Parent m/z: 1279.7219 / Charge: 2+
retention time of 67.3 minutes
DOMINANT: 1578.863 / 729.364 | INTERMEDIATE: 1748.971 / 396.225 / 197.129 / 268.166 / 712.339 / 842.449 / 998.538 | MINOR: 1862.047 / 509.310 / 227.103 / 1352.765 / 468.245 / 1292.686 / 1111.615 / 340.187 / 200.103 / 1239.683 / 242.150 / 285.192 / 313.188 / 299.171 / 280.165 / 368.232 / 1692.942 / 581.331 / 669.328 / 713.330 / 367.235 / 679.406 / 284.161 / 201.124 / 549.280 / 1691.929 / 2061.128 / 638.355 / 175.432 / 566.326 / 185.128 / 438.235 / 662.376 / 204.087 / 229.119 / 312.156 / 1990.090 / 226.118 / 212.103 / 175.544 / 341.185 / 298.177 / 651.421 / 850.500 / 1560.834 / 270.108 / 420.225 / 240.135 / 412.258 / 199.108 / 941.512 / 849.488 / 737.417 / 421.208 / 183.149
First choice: ISTPVAQLGLPELQLGVIPGGGGTQR (confident, 99%)
PTMs: none
Formula: C113H192N32O35
Precursor mass error: +2.5 ppm
Cleavages seen: 14 of 25
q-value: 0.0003
Measured neutral mass: 2557.429 Da
Residues the ladder does not order: I1-S2, T3-V5, P11-E12, P19-R26
Assigned peaks:
internal PV: 197.129
internal TP: 199.108
internal AQ: 200.103
b(2): 201.124
internal PGG: 212.103
internal PE: 227.103
internal QL: 242.150
internal PVA: 268.166
internal TPV-H2O: 280.165
b(3)-H2O: 284.161
internal TPV: 298.177
internal VAQ: 299.171
internal AQL: 313.188
internal LPE: 340.187
internal GVIP: 367.235
internal PVAQ: 396.225
internal VAQL: 412.258
internal PELQ: 468.245
internal PVAQL: 509.310
internal PVAQLG: 566.326
internal PELQL: 581.331
internal PELQLG: 638.355
y(8)-NH3: 712.339
y(8): 729.364
y(9): 842.449
b(9)-H2O: 849.488
y(10): 941.512
y(11): 998.538
y(12): 1111.615
y(13): 1239.683
y(14): 1352.765
y(16)-H2O: 1560.834
y(16): 1578.863
y(17): 1691.929
y(17) 13C: 1692.942
y(18): 1748.971
y(19): 1862.047
y(20): 1990.090
y(21): 2061.128

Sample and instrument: Digestion protease: trypsin. Spectra were acquired by HCD fragmentation.